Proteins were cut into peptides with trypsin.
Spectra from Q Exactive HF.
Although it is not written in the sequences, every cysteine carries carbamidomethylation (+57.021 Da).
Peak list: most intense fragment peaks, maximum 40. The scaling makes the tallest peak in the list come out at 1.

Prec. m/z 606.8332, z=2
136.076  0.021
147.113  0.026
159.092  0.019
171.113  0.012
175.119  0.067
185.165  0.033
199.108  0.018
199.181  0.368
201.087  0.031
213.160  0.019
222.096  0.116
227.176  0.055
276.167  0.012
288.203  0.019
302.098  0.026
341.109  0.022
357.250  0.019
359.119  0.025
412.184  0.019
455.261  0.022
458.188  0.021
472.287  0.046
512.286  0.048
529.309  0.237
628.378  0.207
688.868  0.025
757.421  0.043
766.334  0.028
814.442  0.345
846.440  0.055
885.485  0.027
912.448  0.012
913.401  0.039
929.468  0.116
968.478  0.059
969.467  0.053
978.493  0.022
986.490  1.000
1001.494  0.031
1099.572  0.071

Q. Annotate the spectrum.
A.
y1 +R 175.12
y2 +T 276.17
y4 +PV 472.29
y5 +G 529.31
y6 +V 628.38
y7 +E 757.42
y8 +G 814.44
y9 +N[Deamidated] 929.47
y10 +G 986.49
y11 +I 1099.57
b2 +II 227.18
y4-NH3 455.26
y5-NH3 512.29
y9-NH3 912.45
y10-H2O 968.48
y10-NH3 969.47
a2 199.18
int IG 171.11
int N[Deamidated]GE 302.10
int GN[Deamidated]GE 359.12

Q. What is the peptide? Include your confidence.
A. IIGN[Deamidated]GEVGPVTR
ID confidence: high

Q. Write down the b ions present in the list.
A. b2.

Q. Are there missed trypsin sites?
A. No, none.